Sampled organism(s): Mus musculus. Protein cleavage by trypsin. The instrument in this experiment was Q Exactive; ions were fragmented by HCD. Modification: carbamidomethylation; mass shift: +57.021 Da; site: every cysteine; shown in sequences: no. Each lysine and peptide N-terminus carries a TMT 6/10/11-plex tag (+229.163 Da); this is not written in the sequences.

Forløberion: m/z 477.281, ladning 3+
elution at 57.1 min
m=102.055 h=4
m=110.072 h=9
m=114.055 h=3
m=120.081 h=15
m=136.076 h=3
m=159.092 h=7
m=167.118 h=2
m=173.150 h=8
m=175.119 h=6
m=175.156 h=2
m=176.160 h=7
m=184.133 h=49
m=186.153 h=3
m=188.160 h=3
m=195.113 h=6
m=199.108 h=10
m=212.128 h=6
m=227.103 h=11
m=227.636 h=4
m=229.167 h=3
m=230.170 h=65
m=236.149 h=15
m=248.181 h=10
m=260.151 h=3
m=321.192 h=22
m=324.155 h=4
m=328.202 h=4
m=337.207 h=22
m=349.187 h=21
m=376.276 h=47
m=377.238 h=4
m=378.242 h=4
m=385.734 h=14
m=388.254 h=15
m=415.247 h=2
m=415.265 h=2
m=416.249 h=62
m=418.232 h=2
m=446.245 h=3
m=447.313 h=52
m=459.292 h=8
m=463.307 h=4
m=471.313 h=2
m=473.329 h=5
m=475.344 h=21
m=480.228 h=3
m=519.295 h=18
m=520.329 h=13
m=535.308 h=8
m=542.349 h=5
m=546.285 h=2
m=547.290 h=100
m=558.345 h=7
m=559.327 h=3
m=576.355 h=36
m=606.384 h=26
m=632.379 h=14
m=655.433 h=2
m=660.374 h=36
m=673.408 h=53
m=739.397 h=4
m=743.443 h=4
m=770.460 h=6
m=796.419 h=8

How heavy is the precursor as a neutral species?
(m/z − 1.00728) × 3 = 1428.821 Da.

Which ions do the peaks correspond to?
- 102.055: imm E
- 159.092: imm W
- 167.118: PP-28 internal
- 195.113: PP internal
- 199.108: PE-28 internal
- 227.103: PE internal
- 230.170: cleaved tag
- 324.155: PPE internal
- 328.202: y4-18^2+
- 337.207: y4^2+
- 376.276: y1
- 385.734: y5^2+
- 388.254: a1
- 416.249: b1
- 447.313: y2
- 519.295: a2
- 547.290: b2
- 558.345: y3-18
- 559.327: y3-17
- 576.355: y3
- 632.379: a3
- 660.374: b3
- 673.408: y4
- 770.460: y5

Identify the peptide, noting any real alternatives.
WMIPPEAK (0.99)

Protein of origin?
Isocitrate dehydrogenase [NAD] subunit alpha, mitochondrial (Idh3a, Q9D6R2), residues 78 to 85.

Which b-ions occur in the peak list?
b1, b2 and b3.

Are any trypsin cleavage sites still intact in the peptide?
None.